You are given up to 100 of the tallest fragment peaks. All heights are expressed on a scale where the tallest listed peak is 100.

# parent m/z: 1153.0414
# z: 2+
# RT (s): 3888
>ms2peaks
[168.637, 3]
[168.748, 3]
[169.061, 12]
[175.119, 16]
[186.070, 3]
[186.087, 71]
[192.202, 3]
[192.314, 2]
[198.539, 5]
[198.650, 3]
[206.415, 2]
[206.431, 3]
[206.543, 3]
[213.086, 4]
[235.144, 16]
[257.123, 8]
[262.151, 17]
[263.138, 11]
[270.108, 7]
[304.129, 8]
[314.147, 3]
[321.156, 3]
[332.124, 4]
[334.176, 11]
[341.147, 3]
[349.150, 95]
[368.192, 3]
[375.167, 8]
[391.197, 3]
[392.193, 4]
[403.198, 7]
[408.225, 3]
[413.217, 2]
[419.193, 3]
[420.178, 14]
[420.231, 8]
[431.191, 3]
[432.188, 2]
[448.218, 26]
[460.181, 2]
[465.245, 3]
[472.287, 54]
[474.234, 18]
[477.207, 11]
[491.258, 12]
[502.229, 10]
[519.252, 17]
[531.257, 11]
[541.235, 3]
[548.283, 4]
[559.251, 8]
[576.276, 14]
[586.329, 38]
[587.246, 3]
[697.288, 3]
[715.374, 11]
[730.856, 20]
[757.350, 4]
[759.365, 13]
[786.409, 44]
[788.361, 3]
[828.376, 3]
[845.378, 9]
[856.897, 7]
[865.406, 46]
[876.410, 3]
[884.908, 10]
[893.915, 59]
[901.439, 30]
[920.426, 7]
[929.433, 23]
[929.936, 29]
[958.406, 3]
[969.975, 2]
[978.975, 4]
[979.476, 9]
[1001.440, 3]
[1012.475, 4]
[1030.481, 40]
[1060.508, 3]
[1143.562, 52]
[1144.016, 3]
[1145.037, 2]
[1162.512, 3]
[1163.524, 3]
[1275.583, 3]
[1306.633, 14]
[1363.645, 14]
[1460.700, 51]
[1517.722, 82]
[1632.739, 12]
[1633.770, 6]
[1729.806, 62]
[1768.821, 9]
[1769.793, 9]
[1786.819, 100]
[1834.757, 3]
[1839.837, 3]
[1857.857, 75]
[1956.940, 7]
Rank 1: GQYVAGPDGPGYLEDAENPLSR
Chance of being right: 0.99
Competing matches: -
Modified residues: none
Calculated monoisotopic mass: 2304.0659 Da
Precursor error: +1.0 ppm
Matched intensity: 88%
Bonds covered: 19 of 21
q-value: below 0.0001
Protein: Glucose-6-phosphate 1-dehydrogenase (zwf, A1B3F0)
Organism: Paracoccus denitrificans
Measured neutral mass: 2304.068 Da
Stretches of unproven order: G1-Q2, P19-L20
Fragment assignments: {"b2-NH3": 169.06, "y1": 175.12, "b2": 186.09, "int(PD)": 213.09, "int(YV-CO)": 235.14, "y2": 262.15, "int(YV)": 263.14, "int(GPD)": 270.11, "a3": 321.16, "b3-NH3": 332.12, "int(YVA)": 334.18, "int(ENP)": 341.15, "b3": 349.15, "int(GPGY)": 375.17, "int(QYV)": 391.20, "b4-NH3": 431.19, "b4": 448.22, "y4": 472.29, "a5": 491.26, "b5-NH3": 502.23, "b5": 519.25, "a6": 548.28, "b6-NH3": 559.25, "b6": 576.28, "y5": 586.33, "int(PDGPGY)": 587.25, "y6": 715.37, "y13++": 730.86, "y14++": 759.37, "y7": 786.41, "b8": 788.36, "b9": 845.38, "y16-NH3++": 856.90, "y16++": 865.41, "y17-H2O++": 884.91, "y17++": 893.92, "y8": 901.44, "y18-H2O++": 920.43, "y18++": 929.43, "y18++ 13C": 929.94, "y19-H2O++": 969.98, "y19++": 978.98, "y19++ 13C": 979.48, "y9-H2O": 1012.48, "y9": 1030.48, "y20++": 1060.51, "y10": 1143.56, "b12": 1162.51, "b12 13C": 1163.52, "b13": 1275.58, "y11": 1306.63, "y12": 1363.65, "y13": 1460.70, "y14": 1517.72, "y15": 1632.74, "y16": 1729.81, "y17-H2O": 1768.82, "y17-NH3": 1769.79, "y17": 1786.82, "y18-H2O": 1839.84, "y18": 1857.86, "y19": 1956.94}

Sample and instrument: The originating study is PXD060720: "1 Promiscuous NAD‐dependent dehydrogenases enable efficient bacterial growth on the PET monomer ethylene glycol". The origin of the sample is Paracoccus denitrificans SD1. Experimental condition: material: cells. The enzyme used for digestion was trypsin. Peptides were fragmented with HCD and the spectra were recorded on Orbitrap Exploris 480.